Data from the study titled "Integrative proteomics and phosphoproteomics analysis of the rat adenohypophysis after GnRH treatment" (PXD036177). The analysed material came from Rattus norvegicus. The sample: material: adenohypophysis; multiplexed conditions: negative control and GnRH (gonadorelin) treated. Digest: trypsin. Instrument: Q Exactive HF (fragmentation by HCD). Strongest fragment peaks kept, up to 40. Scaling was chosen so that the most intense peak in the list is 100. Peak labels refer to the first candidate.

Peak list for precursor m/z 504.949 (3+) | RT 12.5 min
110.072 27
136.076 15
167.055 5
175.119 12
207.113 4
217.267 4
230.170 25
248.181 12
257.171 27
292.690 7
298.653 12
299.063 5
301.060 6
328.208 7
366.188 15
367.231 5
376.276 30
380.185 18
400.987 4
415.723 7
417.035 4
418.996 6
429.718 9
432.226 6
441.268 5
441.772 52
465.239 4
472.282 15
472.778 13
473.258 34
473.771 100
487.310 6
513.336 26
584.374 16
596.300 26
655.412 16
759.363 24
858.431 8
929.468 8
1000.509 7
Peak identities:
376.276: y1
257.171: y2(2+)
110.072: immonium H
513.336: y2
596.300: b4
230.170: whole tag
759.363: b5
380.185: b5(2+)
655.412: y4
584.374: y3
136.076: immonium Y
298.653: b4(2+)
429.718: b6(2+)
858.431: b6
929.468: b7
292.690: y3(2+)
328.208: y4(2+)
1000.509: b8
367.231: b1
465.239: b7(2+)
Candidate: [+229.1629]-HGGDYVAAHK[+229.1629] (confidence 99%)
Modified residues: a TMT 6/10/11-plex tag on the N-terminus and a TMT 6/10/11-plex tag on K10
Intensity explained: 50%
Bond coverage: 7 of 9
Measured neutral mass: 1511.825 Da